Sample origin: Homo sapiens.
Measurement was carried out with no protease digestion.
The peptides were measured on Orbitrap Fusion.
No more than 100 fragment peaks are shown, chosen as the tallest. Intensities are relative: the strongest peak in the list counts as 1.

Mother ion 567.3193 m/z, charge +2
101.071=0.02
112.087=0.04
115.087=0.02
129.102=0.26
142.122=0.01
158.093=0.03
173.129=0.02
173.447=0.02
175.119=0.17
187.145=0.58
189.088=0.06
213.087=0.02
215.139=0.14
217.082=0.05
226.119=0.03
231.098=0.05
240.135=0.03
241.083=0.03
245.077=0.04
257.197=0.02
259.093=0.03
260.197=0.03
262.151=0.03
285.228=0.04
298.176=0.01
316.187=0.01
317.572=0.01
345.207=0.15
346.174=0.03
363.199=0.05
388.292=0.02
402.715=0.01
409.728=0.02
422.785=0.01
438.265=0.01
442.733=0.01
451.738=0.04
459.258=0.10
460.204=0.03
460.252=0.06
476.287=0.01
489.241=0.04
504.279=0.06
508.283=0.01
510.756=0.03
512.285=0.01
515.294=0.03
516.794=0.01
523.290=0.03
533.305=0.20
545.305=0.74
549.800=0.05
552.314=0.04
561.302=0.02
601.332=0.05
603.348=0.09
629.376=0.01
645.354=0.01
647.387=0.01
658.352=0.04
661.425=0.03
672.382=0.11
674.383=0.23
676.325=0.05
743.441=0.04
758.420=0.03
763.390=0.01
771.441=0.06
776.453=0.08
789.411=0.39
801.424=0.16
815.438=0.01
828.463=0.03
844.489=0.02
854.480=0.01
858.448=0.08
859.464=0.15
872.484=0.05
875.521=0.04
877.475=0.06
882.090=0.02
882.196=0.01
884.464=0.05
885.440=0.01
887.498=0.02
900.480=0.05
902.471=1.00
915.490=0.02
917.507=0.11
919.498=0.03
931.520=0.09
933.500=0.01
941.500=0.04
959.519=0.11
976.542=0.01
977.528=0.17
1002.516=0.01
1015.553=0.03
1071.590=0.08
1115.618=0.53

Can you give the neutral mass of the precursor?
1132.624 Da, found by subtracting 1.00728 from the m/z and multiplying the difference by 2.

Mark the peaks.
175.119 -> y1 +R; 262.151 -> y2 +S; 363.199 -> y3 +T; 476.287 -> y4 +I; 533.305 -> y5 +G; 345.207 -> y6++ +R; 409.728 -> y7++ +E; 919.498 -> y8 +T; 460.252 -> y8++; 516.794 -> y9++ +I; 215.139 -> b2 +TI; 316.187 -> b3 +T; 601.332 -> b5 +ER; 658.352 -> b6 +G; 771.441 -> b7 +I; 872.484 -> b8 +T; 959.519 -> b9 +S; 158.093 -> y1-NH3; 346.174 -> y3-NH3; 459.258 -> y4-NH3; 515.294 -> y5-H2O; 672.382 -> y6-NH3; 801.424 -> y7-NH3; 902.471 -> y8-NH3; 451.738 -> y8-NH3++; 1015.553 -> y9-NH3; 508.283 -> y9-NH3++; 298.176 -> b3-H2O; 854.480 -> b8-H2O; 941.500 -> b9-H2O; 187.145 -> a2; 743.441 -> a7; 844.489 -> a8; 931.520 -> a9; 189.088 -> internal TS; 213.087 -> internal TE-H2O; 231.098 -> internal TE; 112.087 -> imm R-NH3

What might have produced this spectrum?
TITERGITSR (0.99)
Probable second peptide in the scan: EEVDSSVKKI, 2+, precursor 567.31. Ions: 259.093 -> b2; 260.197 -> y2; 388.292 -> y3; 661.425 -> y6; 776.453 -> y7; 875.521 -> y8; 1002.516 -> b9